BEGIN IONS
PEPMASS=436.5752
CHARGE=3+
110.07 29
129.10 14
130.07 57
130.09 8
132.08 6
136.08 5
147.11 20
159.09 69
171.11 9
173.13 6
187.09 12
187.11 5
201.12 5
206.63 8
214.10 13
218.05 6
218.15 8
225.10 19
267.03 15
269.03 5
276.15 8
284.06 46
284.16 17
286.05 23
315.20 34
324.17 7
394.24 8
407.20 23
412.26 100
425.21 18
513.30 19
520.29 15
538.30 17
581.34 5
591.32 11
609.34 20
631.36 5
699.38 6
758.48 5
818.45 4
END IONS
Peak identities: {"110.07": "immonium H", "129.10": "y1-H2O", "130.09": "y1-NH3", "147.11": "y1", "159.09": "immonium W", "187.11": "internal-SV", "201.12": "y2-NH3", "206.63": "y4++", "218.15": "y2", "225.10": "b2", "315.20": "y3", "324.17": "b3", "394.24": "y4-H2O", "407.20": "b4-H2O", "412.26": "y4", "425.21": "b4", "513.30": "y5", "520.29": "b5-H2O", "538.30": "b5", "581.34": "a6", "591.32": "b6-H2O", "609.34": "b6", "699.38": "y6"}
Top candidate: HSVTLAWTPPAK [secure]
Modifications: none
Formula: C61H94N16O16
Precursor mass error: +0.3 ppm
Intensity explained: 66%
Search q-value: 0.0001
Observed mass: 1306.704 Da
Stretches of unproven order: H1-S2

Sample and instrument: Species sampled: Danio rerio. Sample details: material: larval heads. Protein digestion was performed with trypsin. What were the spectra measured on? Q Exactive. Fragment m/z values are singly charged equivalents where a charge could be assigned, and as recorded otherwise.